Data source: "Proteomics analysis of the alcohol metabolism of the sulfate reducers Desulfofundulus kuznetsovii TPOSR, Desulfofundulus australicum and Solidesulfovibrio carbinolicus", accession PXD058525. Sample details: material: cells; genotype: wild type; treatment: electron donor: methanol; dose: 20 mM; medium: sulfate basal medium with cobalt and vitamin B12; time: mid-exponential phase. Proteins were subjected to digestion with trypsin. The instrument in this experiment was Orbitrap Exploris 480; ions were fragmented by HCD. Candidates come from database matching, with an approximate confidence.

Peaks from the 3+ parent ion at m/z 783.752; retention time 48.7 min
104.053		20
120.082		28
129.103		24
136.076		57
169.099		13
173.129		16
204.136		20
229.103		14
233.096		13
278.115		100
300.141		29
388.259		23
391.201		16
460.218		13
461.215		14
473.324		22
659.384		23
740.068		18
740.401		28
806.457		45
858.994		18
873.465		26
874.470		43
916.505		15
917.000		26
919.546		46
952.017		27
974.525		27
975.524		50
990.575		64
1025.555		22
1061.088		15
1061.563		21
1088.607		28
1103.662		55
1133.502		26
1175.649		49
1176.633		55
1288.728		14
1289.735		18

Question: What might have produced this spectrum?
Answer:
1) MPAFADLSDGQIIALFADKGLR (0.99)

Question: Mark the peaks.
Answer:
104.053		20 imm(M)
120.082		28 imm(F)
129.103		24 ?
136.076		57 ?
169.099		13 ?
173.129		16 ?
204.136		20 ?
229.103		14 b2
233.096		13 ?
278.115		100 ?
300.141		29 b3
388.259		23 ?
391.201		16 ?
460.218		13 ?
461.215		14 ?
473.324		22 y4
659.384		23 y6
740.068		18 y21^3+
740.401		28 y21^3+ 13C
806.457		45 y7
858.994		18 y16^2+
873.465		26 ?
874.470		43 ?
916.505		15 y17^2+
917.000		26 y17^2+ 13C
919.546		46 y8
952.017		27 y18^2+
974.525		27 ?
975.524		50 ?
990.575		64 y9
1025.555		22 y19^2+
1061.088		15 y20^2+
1061.563		21 ?
1088.607		28 ?
1103.662		55 y10
1133.502		26 b11
1175.649		49 ?
1176.633		55 ?
1288.728		14 ?
1289.735		18 ?